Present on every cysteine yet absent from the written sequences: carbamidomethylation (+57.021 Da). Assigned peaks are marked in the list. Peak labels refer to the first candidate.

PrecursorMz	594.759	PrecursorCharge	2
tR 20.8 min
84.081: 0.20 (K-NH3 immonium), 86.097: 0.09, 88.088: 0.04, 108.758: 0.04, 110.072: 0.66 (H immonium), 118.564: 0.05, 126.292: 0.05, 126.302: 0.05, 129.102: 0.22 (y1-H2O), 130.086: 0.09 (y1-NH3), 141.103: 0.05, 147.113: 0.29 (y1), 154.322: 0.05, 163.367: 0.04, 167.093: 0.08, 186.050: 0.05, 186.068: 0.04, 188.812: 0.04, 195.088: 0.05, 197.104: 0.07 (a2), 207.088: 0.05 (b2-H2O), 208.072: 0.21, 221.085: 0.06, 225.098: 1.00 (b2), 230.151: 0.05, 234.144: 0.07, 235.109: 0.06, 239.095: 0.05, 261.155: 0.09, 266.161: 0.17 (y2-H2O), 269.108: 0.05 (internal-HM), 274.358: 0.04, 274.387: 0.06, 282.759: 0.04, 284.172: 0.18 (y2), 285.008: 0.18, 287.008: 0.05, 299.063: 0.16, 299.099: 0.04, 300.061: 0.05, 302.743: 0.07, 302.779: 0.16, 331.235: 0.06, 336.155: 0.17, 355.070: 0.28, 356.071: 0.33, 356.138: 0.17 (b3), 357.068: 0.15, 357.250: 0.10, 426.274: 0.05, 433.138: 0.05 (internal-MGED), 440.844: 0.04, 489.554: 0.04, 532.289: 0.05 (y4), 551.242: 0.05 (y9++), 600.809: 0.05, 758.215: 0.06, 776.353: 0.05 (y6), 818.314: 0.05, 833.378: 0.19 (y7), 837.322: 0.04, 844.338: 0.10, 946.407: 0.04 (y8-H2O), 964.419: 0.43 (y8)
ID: SHMGEDTFHK (very high, 99%)
Modified residues: none
Theoretical neutral mass: 1187.5030 Da
Intensity explained: 52%
Bonds covered: 7 of 9
Protein's organism: Drosophila melanogaster
Precursor neutral mass: 1187.503 Da
Order not fixed by the main ion series: E5-D6, T7-F8

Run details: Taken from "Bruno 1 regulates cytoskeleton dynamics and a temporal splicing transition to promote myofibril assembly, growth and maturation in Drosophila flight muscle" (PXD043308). The sample is from Drosophila melanogaster. Sample conditions: material: flight muscle. Peptides were generated by digestion with trypsin. Spectra were acquired by HCD fragmentation; the instrument was Q Exactive HF.